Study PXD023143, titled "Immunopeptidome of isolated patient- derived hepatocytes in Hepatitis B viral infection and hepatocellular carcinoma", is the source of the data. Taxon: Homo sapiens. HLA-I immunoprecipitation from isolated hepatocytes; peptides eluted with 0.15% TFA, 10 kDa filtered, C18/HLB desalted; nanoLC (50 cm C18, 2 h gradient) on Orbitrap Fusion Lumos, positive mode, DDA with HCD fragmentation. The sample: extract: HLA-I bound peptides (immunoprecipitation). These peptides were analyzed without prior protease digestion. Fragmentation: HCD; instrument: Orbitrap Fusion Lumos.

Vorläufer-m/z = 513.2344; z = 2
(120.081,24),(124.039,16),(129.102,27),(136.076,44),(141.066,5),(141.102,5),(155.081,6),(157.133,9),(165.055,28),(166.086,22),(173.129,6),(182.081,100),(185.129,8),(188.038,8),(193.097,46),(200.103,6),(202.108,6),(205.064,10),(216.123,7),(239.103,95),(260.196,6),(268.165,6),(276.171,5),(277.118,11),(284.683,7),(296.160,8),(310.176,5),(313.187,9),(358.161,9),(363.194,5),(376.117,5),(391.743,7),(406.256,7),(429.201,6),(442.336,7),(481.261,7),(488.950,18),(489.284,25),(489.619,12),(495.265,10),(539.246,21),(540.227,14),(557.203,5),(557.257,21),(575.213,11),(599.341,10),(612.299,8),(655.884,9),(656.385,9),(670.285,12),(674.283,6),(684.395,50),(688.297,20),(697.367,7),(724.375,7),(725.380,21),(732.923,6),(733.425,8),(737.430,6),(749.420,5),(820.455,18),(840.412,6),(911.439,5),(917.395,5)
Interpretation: QAIEDMVGY
Match confidence: confident
Not ruled out: none
Mods: none; Formula: C44H68N10O16S; Calculated mass: 1024.4535 Da; Bond coverage: 6 of 8; Protein's organism: Homo sapiens
Identified fragments:
- Imm-Y, 136.08
- y1, 182.08
- b2, 200.10
- y2, 239.10
- b3-NH3, 296.16
- b3, 313.19
- int(IED), 358.16
- int(EDM), 376.12
- int(AIED), 429.20
- b5-H2O, 539.25
- b5-NH3, 540.23
- b5, 557.26
- b6-H2O, 670.29
- b6, 688.30